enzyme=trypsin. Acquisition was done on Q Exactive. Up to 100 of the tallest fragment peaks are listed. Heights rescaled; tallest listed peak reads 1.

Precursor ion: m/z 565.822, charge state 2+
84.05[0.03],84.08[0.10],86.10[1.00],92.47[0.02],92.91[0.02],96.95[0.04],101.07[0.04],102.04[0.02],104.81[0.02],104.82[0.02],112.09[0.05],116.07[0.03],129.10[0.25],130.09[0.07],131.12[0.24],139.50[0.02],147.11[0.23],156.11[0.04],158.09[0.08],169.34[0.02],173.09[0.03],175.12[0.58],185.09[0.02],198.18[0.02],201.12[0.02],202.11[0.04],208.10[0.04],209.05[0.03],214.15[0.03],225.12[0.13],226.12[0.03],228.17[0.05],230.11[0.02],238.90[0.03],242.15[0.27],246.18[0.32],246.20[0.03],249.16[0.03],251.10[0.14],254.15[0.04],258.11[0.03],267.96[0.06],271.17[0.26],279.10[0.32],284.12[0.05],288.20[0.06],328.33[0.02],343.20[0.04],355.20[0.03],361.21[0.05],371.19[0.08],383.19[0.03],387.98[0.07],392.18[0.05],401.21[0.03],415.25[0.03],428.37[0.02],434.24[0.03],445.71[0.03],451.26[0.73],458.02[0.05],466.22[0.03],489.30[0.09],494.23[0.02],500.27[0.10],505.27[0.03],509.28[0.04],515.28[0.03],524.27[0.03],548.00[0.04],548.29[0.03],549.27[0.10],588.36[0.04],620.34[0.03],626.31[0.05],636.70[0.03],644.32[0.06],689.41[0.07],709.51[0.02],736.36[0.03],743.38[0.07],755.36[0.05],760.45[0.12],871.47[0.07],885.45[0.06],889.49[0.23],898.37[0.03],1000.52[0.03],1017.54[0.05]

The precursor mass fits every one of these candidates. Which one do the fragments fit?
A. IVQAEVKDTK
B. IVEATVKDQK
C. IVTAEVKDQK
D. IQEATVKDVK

Best fit: D
Ion types: b and y; matched: 2 for A, 2 for B, 2 for C and 11 for D.

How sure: 99%
Annotation: y1 = 147.11, y2 = 246.18, y3 = 361.21, y4 = 489.30, y5 = 588.36, y6 = 689.41, y7 = 760.45, y8 = 889.49, y9 2+ = 509.28, b2 = 242.15, b3 = 371.19, y1-H2O = 129.10, y1-NH3 = 130.09, y2-H2O = 228.17, y9-NH3 = 1000.52, y9-H2O 2+ = 500.27, b2-NH3 = 225.12, a2 = 214.15, a3 = 343.20, imm E-H2O = 84.05, imm K-NH3 = 84.08, imm L/I = 86.10, imm Q = 101.07